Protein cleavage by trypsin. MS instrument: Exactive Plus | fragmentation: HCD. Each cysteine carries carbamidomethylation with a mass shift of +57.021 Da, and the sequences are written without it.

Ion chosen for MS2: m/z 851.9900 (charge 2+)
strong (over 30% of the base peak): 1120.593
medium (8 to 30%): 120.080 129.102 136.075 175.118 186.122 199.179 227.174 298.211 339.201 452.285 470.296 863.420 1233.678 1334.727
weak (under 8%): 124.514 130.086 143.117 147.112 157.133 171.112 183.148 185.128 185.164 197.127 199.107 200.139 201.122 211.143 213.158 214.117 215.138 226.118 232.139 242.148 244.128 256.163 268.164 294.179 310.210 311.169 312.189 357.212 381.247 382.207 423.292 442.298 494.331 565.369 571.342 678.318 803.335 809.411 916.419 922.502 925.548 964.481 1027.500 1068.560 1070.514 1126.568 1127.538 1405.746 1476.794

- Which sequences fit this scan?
  1. LLAATLPTLTLAYEGR	very strong

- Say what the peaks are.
  136.075 imm Y
157.133 internal LA-CO
171.112 internal PT-CO
175.118 y1
183.148 internal LP-CO
185.128 internal LA
197.127 internal TL-H2O
199.107 internal PT
199.179 a2
211.143 internal LP
215.138 internal TL
226.118 internal AAT-H2O
227.174 b2
232.139 y2
244.128 internal AAT
256.163 internal LAA
294.179 internal TLP-H2O
298.211 b3
312.189 internal TLP
357.212 internal LAAT
442.298 a5
452.285 b5-H2O
470.296 b5
565.369 b6-H2O
809.411 y7
922.502 y8
1120.593 y10
1233.678 y11
1334.727 y12
1476.794 y14